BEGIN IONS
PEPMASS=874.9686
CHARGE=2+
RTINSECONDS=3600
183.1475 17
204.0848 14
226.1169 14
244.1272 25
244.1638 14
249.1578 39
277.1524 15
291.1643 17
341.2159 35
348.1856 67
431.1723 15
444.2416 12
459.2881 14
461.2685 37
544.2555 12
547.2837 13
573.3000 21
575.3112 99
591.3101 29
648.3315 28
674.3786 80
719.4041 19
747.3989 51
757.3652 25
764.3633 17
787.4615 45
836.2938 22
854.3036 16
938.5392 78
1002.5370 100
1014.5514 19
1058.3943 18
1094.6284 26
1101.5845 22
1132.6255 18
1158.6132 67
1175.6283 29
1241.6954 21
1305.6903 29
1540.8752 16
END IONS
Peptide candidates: {"VTDKFGVPWM[Oxidation]INVVK": "fairly high, 90%"}
Chemical formula: C82H129N19O21S; Theoretical neutral mass: 1747.9331 Da; Explained intensity: 44%; Order not fixed by the main ion series: V1-K4, P8-W9, M10-I11, N12-K15
Marked peaks: 431.17 -> internal-PWM[Oxidation] | 444.24 -> b4 | 459.29 -> y4 | 544.26 -> internal-PWM[Oxidation]I | 573.30 -> b5-H2O | 591.31 -> b5 | 648.33 -> b6 | 719.40 -> y6 | 747.40 -> b7 | 757.37 -> internal-PWM[Oxidation]INV | 938.54 -> y8-CH4SO | 1002.54 -> y8 | 1094.63 -> y10-CH4SO | 1158.61 -> y10 | 1241.70 -> y11-CH4SO | 1305.69 -> y11

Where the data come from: The sample was digested using trypsin. MS instrument: Orbitrap Fusion Lumos | fragmentation: HCD.